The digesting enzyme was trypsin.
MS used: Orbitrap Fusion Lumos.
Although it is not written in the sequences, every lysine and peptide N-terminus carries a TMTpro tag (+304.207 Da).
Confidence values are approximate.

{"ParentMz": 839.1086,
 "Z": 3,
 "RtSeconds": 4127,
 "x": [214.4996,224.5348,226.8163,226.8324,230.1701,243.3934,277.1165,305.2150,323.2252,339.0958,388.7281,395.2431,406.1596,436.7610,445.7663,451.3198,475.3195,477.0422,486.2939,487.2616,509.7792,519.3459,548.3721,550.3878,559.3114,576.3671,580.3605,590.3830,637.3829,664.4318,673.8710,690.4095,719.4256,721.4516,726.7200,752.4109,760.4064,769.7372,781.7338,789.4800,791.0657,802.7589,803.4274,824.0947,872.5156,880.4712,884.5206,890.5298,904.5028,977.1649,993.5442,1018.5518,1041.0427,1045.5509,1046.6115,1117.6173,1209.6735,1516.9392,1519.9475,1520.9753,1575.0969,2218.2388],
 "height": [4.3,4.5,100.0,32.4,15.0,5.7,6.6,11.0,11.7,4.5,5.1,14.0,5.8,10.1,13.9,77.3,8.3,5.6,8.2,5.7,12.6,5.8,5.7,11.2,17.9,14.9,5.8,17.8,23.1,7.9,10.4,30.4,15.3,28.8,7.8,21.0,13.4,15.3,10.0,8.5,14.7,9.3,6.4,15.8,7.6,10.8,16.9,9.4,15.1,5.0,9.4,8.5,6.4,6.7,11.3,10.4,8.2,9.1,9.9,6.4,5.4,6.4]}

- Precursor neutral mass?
  The m/z less the proton mass (1.00728), all multiplied by 3, is 2514.304 Da.

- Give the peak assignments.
  451.32 [y1 +K], 580.36 [y2 +Q[+0.9840]], 637.38 [y3 +G], 752.41 [y4 +D], 880.47 [y5 +Q], 993.54 [y6 +I], 519.35 [b2 +TL], 590.38 [b3 +A], 719.43 [b4 +E], 904.50 [b6 +GQ], 1018.55 [b7 +N], 1117.62 [b8 +V], 406.16 [int. EFE], 305.22 [cleaved tag]

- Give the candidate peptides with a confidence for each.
  TLAEGQNVEFEIQDGQ[+0.9840]K, confident